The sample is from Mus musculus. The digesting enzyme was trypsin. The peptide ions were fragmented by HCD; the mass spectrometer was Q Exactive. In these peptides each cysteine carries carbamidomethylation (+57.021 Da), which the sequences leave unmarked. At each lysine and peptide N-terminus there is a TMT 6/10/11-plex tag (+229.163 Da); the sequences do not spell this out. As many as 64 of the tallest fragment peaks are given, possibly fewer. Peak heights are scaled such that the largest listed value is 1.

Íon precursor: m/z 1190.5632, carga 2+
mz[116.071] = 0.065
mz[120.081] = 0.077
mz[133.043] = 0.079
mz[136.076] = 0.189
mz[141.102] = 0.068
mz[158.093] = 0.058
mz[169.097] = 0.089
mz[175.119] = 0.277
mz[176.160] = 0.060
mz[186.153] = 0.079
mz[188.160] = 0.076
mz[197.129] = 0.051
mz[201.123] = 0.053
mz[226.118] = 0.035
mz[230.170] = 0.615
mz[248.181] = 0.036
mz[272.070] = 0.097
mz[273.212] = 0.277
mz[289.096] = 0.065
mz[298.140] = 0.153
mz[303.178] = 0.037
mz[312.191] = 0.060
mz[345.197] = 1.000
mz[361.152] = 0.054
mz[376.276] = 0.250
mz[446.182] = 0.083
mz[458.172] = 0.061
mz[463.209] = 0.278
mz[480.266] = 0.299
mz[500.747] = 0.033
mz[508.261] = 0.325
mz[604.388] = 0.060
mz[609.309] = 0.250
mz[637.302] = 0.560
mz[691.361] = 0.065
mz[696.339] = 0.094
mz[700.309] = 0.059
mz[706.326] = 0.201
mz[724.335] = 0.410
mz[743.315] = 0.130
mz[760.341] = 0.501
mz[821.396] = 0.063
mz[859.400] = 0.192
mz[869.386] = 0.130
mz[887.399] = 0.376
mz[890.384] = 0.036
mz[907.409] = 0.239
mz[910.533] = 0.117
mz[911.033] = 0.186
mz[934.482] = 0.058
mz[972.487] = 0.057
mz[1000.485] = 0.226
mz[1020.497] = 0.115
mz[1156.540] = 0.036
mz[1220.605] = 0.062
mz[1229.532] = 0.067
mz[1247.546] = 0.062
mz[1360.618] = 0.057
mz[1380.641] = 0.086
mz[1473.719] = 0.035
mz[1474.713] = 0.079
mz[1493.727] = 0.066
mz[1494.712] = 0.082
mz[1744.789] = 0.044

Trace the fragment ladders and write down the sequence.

A neutral mass of 2379.112 Da follows from the precursor at m/z 1190.5632 with charge 2+.

y series, read from the C-terminus, starting from water plus a proton (19.018):
y1 175.119: +156.101 = R
y2 303.178: +128.059 = Q
y3 463.209: +160.031 = C(+57.02)
y(n) 760.341: +297.132 = a gap, left open
y(n) 907.409: +147.068 = F
y(n) 1020.497: +113.088 = L/I
y(n) 1220.605: +200.108 = maybe L/I + S, or T + V; order not shown
y(n) 1380.641: +160.036 = C(+57.02)
y(n) 1493.727: +113.086 = L/I
Delta mass, final y ion to intact peptide (MH+): 886.39 = a gap, left open

Here is the b series, read from the N-terminus and starting from a proton (1.007):
b1 345.197: +344.190 = D with the terminal +229.16
b2 508.261: +163.064 = Y
b3 637.302: +129.041 = E
b4 724.335: +87.033 = S
b5 887.399: +163.064 = Y
b6 1000.485: +113.086 = L/I
b8 1247.546: +247.061 = maybe C(+57.02) + S; order not shown
b9 1360.618: +113.072 = L/I
b10 1473.719: +113.101 = L/I

Across the two ladders, b 1247.546 to the complement of y 1220.605: 87.02 = S

These singly charged ions give only part of the sequence: DYESYLCSLLF[297.132]CQR. Any L could be I.

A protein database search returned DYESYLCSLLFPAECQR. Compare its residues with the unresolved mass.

The gap of 297.132 is PAE, calculated 297.132.
Whole peptide: calculated 2379.108 Da, measured 2379.112.

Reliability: almost certain, 99%
Ions assigned: 120.081: imm F; 133.043: imm C(cam); 136.076: imm Y; 141.102: PA-CO internal; 158.093: y(1)-NH3; 169.097: PA internal; 175.119: y(1); 201.123: SL internal; 230.170: whole tag; 289.096: CQ internal; 298.140: PAE internal; 303.178: y(2); 345.197: b(1); 361.152: LCS internal; 446.182: y(3)-NH3; 458.172: PAEC internal; 463.209: y(3); 480.266: a(2); 508.261: b(2); 609.309: a(3); 637.302: b(3); 696.339: a(4); 706.326: b(4)-H2O; 724.335: b(4); 743.315: y(6)-NH3; 760.341: y(6); 859.400: a(5); 869.386: b(5)-H2O; 887.399: b(5); 890.384: y(7)-NH3; 907.409: y(7); 972.487: a(6); 1000.485: b(6); 1020.497: y(8); 1220.605: y(10); 1229.532: b(8)-H2O; 1247.546: b(8); 1360.618: b(9); 1380.641: y(11); 1473.719: b(10); 1493.727: y(12)